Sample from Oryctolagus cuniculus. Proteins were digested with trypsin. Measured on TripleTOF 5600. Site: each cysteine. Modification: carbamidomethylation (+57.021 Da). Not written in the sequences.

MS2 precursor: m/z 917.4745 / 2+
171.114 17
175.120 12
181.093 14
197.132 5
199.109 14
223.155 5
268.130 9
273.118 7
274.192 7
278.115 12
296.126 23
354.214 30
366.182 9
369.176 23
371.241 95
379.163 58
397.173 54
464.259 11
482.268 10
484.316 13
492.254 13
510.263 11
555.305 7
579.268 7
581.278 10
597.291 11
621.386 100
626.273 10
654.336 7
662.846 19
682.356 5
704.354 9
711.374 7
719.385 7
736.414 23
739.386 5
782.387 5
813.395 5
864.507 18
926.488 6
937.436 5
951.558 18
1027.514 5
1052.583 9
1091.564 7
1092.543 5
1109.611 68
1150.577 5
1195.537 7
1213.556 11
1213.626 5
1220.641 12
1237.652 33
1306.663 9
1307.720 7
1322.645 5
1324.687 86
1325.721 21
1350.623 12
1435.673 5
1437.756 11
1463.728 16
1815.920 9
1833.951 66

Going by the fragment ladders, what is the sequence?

The precursor at m/z 917.4745, charge 2+, has a neutral mass of 1832.934 Da.

y ladder from the C-terminus, baseline water + proton = 19.018:
y1 175.120: +156.102 = R
y2 274.192: +99.072 = V
y3 371.241: +97.049 = P
y4 484.316: +113.075 = L/I
y5 621.386: +137.070 = H
y6 736.414: +115.028 = D
y7 864.507: +128.093 = K
y9 1052.583: +188.076 = a gap that fits G + M, or S + T (order open)
y10 1109.611: +57.028 = G
y11 1237.652: +128.041 = Q
y12 1324.687: +87.035 = S
y13 1437.756: +113.069 = L/I
The gap from the last y ion to the whole peptide (MH+) is 396.19, which corresponds to an unresolved gap

Beginning at a proton (1.007), read the b ions from the N-terminus:
b(n) 296.126: +295.119 = an unresolved gap
b(n) 397.173: +101.047 = T
b(n) 510.263: +113.090 = L/I
b(n) 597.291: +87.028 = S
b(n) 1213.556: +616.265 = an unresolved gap
b(n) 1350.623: +137.067 = H

So far the sequence reads (295.119 Da)TLSQG(188.076 Da)KDHLPVR, with masses in place of the unread parts. Leu and Ile weigh the same, so both are written L.

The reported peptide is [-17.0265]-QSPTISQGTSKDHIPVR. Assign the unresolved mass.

295.119 Da is [-17.0265]-QSP, whose residues add up to 295.117.
188.076 Da is TS, whose residues add up to 188.080.
The whole peptide comes to 1832.938 Da, against 1832.934 measured.

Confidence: 0.99
Assigned peaks: internal PT-CO at 171.114, y1+ at 175.120, internal PT at 199.109, a3+ at 268.130, internal SQG at 273.118, y2+ at 274.192, b3-H2O+ at 278.115, b3+ at 296.126, y3-NH3+ at 354.214, a4+ at 369.176, y3+ at 371.241, b4-H2O+ at 379.163, b4+ at 397.173, y4+ at 484.316, b5-H2O+ at 492.254, b5+ at 510.263, y10++ at 555.305, b6-H2O+ at 579.268, b6+ at 597.291, y5+ at 621.386, y12-NH3++ at 654.336, y12++ at 662.846, y13++ at 719.385, y6+ at 736.414, y7+ at 864.507, y9+ at 1052.583, y10+ at 1109.611, b12-H2O+ at 1195.537, b12+ at 1213.556, y11-NH3+ at 1220.641, y11+ at 1237.652, y12-H2O+ at 1306.663, a13+ at 1322.645, y12+ at 1324.687, b13+ at 1350.623, y13+ at 1437.756, b14+ at 1463.728, precursor+ at 1833.951